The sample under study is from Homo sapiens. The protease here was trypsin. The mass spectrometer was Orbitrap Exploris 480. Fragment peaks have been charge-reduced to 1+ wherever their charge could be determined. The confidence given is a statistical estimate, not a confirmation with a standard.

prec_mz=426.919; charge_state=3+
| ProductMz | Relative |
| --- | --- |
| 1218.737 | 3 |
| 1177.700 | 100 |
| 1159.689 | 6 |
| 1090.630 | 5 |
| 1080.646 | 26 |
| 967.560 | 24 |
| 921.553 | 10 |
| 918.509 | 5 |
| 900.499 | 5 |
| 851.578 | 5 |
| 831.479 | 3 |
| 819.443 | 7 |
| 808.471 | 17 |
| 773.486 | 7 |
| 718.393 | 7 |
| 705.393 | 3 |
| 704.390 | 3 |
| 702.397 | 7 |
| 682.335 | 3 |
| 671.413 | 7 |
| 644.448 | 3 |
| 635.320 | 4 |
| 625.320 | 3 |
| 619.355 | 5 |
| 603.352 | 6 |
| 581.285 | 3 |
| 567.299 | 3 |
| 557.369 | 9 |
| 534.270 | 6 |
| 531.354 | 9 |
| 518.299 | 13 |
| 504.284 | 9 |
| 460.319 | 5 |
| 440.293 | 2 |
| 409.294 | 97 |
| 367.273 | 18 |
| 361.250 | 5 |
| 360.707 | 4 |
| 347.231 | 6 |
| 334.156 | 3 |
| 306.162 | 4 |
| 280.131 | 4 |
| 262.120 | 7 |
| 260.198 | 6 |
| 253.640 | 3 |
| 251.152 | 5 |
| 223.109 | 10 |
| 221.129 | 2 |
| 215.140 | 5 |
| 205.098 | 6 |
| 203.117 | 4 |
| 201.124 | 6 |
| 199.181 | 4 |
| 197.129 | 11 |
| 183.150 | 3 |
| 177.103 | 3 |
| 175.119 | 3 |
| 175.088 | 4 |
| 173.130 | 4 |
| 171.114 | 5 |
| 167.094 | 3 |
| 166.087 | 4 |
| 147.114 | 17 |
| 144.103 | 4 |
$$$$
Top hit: TPLH(cam)EIALSIK (fairly confident)
Modifications: carbamidomethylation on H4; Formula: C58H99N15O17; Theoretical neutral mass: 1277.7343 Da; Intensity explained: 41%; Backbone bonds with an ion: 10 of 10; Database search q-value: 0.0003; Precursor neutral mass: 1277.735 Da; Residues the ladder does not order: none
Labelled peaks: y1 (147.114) | a2 (171.114) | b4(2+) (253.640) | y2 (260.198) | y3 (347.231) | y4 (460.319) | y5 (531.354) | internal PLH(cam)E (534.270) | b5 (635.320) | y6 (644.448) | internal PLH(cam)EIA (718.393) | y7 (773.486) | b7 (819.443) | y8 (967.560) | y9 (1080.646) | y10-H2O (1159.689) | y10 (1177.700)